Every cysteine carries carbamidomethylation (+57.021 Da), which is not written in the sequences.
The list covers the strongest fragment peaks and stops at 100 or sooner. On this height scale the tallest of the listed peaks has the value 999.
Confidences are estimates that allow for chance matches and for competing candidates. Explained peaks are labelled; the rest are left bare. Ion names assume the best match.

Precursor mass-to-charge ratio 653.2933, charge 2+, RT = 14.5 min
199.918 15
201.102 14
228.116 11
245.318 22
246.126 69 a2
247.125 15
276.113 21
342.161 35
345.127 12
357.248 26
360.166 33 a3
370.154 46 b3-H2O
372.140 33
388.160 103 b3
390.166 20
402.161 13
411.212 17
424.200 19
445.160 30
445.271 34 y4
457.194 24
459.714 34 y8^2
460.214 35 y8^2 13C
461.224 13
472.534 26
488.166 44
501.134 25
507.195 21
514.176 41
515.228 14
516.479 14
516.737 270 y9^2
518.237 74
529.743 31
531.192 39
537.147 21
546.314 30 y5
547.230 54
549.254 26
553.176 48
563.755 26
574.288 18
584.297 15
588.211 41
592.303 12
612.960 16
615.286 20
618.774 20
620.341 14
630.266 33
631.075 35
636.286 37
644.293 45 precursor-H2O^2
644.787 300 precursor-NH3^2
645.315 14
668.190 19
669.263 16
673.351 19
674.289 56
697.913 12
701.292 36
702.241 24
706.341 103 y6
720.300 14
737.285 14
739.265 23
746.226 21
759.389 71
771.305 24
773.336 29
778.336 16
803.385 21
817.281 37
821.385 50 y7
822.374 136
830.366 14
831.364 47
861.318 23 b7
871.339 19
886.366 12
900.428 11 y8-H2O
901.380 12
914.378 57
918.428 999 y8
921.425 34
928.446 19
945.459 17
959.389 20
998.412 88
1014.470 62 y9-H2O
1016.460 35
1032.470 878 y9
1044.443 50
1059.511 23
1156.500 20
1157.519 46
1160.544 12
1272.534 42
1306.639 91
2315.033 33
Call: CINPDCTNLAK
P(correct): 99%
Other candidates: none in contention
Modified residues: only the fixed ones
Elemental formula: C52H88N16O19S2
Monoisotopic mass: 1304.5853 Da
Intensity explained: 57%
Precursor neutral mass: 1304.572 Da

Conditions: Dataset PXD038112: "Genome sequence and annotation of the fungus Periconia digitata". Taxonomy: Periconia digitata. Conditions of this sample: strain: Y3 (CNCM I-4278); material: mycelium. The digestion used trypsin. Instrument = timsTOF Pro.